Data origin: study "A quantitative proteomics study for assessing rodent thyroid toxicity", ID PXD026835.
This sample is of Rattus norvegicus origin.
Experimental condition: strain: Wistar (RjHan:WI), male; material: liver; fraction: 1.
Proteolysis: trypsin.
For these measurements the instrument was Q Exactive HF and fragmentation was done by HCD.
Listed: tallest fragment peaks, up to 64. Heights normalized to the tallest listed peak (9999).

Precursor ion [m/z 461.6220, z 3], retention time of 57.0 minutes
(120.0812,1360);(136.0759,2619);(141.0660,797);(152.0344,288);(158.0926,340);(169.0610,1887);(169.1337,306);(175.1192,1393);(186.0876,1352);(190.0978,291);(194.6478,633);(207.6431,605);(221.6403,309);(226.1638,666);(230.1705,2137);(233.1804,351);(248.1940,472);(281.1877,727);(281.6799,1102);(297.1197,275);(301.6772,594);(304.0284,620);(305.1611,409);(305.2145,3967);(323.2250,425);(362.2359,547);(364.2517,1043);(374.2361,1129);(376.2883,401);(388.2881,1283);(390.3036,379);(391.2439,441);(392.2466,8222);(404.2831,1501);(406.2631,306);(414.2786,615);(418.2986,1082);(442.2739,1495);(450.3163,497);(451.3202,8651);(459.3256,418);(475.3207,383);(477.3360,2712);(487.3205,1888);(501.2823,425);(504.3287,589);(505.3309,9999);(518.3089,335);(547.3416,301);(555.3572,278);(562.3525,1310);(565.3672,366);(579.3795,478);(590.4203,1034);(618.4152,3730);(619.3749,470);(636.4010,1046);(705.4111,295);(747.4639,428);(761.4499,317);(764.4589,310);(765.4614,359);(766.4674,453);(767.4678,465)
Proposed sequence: (tmtpro)-SLLEGQK(tmtpro) - 0.95
Elemental formula: C49[13C]14H109N11[15N]4O18; Theoretical neutral mass: 1381.8426 Da; Share of listed intensity explained: 61%; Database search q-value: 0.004; Species: Rattus norvegicus; Order not fixed by the main ion series: none
Fragment ions:
m/z 158.0926: internal GQ-CO
m/z 186.0876: internal GQ
m/z 226.1638: y1++
m/z 281.6799: y2-NH3++
m/z 305.2145: cleaved tag
m/z 364.2517: a1
m/z 392.2466: b1
m/z 451.3202: y1
m/z 477.3360: a2
m/z 487.3205: b2-H2O
m/z 505.3309: b2
m/z 562.3525: y2-NH3
m/z 579.3795: y2
m/z 590.4203: a3
m/z 618.4152: b3
m/z 619.3749: y3-NH3
m/z 636.4010: y3
m/z 747.4639: b4